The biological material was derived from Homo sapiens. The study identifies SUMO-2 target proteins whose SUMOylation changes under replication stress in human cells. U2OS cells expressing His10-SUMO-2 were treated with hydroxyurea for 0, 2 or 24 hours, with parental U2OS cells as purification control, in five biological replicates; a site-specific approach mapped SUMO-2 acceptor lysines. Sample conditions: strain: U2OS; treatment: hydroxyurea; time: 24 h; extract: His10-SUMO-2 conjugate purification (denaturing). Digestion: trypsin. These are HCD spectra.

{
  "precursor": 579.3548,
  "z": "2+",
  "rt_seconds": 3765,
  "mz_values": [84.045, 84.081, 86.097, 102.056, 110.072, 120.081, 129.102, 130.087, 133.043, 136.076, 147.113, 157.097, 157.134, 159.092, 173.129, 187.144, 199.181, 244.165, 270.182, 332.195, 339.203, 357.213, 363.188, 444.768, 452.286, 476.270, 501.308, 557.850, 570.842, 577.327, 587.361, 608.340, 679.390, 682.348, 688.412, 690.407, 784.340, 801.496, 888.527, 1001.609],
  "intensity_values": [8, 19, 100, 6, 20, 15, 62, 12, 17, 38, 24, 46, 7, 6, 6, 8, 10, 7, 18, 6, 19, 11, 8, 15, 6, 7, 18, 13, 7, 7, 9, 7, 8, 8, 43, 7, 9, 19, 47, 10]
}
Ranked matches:
1. [Carbamyl]-LLSITVRNAK [99%]
Elemental formula: C50H92N16O15; Calculated mass: 1156.6928 Da; Source protein: DNA-dependent protein kinase catalytic subunit (PRKDC, P78527); Protein positions: 669-678; Taxon: Homo sapiens; Measured neutral mass: 1156.695 Da
Labelled peaks:
* 84.081 = immonium K-NH3
* 86.097 = immonium L/I
* 129.102 = a1
* 130.087 = y1-NH3
* 147.113 = y1
* 157.097 = b1
* 270.182 = b2
* 332.195 = y3
* 339.203 = b3-H2O
* 357.213 = b3
* 444.768 = y8 2+
* 452.286 = b4-H2O
* 501.308 = y9 2+
* 570.842 = prec-NH3 2+
* 587.361 = y5
* 688.412 = y6
* 801.496 = y7
* 888.527 = y8
* 1001.609 = y9